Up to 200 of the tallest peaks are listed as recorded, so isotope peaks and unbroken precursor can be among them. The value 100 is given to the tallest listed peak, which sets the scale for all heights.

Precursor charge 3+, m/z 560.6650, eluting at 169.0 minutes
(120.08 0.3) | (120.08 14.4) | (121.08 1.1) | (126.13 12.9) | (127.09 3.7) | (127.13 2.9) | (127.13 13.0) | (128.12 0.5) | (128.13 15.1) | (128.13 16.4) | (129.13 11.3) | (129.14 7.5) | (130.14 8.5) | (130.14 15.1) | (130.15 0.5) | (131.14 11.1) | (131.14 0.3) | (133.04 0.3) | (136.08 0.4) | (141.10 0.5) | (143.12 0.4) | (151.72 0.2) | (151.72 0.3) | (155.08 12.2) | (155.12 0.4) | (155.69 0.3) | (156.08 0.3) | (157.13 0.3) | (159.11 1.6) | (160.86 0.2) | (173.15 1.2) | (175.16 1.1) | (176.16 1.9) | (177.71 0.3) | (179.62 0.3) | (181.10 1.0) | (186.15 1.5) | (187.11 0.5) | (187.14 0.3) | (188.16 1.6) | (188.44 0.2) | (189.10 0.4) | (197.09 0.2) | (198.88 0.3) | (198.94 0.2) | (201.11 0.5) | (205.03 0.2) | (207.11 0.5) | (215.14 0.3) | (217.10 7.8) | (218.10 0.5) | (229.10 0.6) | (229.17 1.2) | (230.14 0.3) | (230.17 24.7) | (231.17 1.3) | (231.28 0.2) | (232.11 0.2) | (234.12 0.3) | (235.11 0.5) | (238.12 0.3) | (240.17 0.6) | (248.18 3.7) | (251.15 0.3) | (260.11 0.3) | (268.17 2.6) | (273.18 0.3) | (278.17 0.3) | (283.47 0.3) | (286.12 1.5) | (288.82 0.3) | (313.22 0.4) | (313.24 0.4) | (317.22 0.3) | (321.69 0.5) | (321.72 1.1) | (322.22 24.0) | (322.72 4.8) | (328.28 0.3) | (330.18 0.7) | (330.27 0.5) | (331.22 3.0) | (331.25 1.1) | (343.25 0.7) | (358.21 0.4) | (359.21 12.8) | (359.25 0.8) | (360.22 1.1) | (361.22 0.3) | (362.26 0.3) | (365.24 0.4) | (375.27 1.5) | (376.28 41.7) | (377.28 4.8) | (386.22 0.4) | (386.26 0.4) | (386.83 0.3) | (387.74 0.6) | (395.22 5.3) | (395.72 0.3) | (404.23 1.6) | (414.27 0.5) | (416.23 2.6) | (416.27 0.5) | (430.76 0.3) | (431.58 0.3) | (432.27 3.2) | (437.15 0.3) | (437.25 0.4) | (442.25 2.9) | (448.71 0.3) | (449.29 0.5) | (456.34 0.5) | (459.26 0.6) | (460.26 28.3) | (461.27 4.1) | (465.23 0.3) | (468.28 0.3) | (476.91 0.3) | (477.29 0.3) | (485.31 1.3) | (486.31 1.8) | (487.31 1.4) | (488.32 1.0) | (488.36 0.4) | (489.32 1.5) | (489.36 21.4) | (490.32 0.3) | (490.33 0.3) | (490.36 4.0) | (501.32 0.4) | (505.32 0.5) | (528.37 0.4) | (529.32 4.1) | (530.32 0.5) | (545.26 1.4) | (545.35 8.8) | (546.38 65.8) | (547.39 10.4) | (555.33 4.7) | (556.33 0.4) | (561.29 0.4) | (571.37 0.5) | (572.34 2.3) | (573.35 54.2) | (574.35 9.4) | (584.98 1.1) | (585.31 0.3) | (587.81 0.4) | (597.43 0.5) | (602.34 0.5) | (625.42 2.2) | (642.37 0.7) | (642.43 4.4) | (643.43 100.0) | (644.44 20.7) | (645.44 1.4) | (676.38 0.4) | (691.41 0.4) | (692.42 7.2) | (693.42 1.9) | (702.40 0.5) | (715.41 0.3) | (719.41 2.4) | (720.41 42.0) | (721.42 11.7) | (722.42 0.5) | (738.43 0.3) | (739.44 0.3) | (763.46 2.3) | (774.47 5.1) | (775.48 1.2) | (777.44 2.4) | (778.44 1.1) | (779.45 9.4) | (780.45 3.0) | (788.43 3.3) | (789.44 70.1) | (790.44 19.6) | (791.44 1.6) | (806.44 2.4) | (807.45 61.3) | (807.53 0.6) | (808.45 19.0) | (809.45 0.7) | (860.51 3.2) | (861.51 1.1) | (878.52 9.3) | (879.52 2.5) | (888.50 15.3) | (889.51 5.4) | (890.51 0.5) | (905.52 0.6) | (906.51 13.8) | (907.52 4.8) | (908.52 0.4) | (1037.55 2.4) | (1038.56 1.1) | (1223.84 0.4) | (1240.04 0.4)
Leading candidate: (+229.16)-ETLFSVMPGLK(+229.16)
Probability correct: 0.99
Modifications: a TMT 6/10/11-plex tag on the N-terminus and a TMT 6/10/11-plex tag on K11
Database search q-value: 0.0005
From protein: Inter-alpha-trypsin inhibitor heavy chain H4 (ITIH4, Q14624)
Position in protein: 816-826
Interpreted peaks:
643.43 → y4
789.44 → b5-18
546.38 → y3
807.45 → b5
573.35 → b3
720.41 → b4
376.28 → y1
460.26 → b2
230.17 → whole tag
322.22 → y4^2
489.36 → y2
644.44 → y4 13C
790.44 → b5-18 13C
808.45 → b5 13C
128.13 → reporter
888.50 → b6-18
128.13 → reporter
130.14 → reporter
120.08 → imm(F)
906.51 → b6
127.13 → reporter
126.13 → reporter
359.21 → b1
155.08 → PG internal
721.42 → b4 13C
129.13 → reporter
131.14 → reporter
547.39 → y3 13C
574.35 → b3 13C
779.45 → a5
878.52 → a6
545.35 → a3
130.14 → reporter
217.10 → FS-18 internal
129.14 → reporter
692.42 → a4
889.51 → b6-18 13C
774.47 → y5
322.72 → y4^2 13C
377.28 → y1 13C
907.52 → b6 13C
555.33 → b3-18
461.27 → b2 13C
490.36 → y2 13C
127.09 → PG-28 internal
432.27 → a2
331.22 → a1
780.45 → a5 13C
442.25 → b2-18
127.13 → reporter
268.17 → PGL internal
879.52 → a6 13C
1037.55 → b7
625.42 → y4-18
693.42 → a4 13C
791.44 → b5-18 13C2
159.11 → SV-28 internal
286.12 → MPG internal
645.44 → y4 13C2
231.17 → whole tag 13C
775.48 → y5 13C
121.08 → imm(F) 13C
360.22 → b1 13C
359.25 → y1-17
809.45 → b5 13C2
387.74 → y5^2
229.10 → MP internal
187.11 → SV internal
201.11 → MP-28 internal
235.11 → FS internal
702.40 → b4-18
128.12 → reporter
890.51 → b6-18 13C2
130.15 → reporter
207.11 → FS-28 internal
722.42 → b4 13C2
218.10 → FS-18 internal 13C
528.37 → y3-18
908.52 → b6 13C2
556.33 → b3-18 13C
156.08 → PG internal 13C
131.14 → reporter
187.14 → TL-28 internal
215.14 → TL internal

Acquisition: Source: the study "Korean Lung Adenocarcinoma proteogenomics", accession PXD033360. Species: Homo sapiens. The sample: material: lung tissue; clinical group: never-smoker lung adenocarcinoma without EGFR or ALK alteration; extract: tryptic peptides, high-pH reversed-phase fraction, global proteome; fraction: 23. For digestion, trypsin was used. MS2 spectra: HCD, acquired on Q Exactive.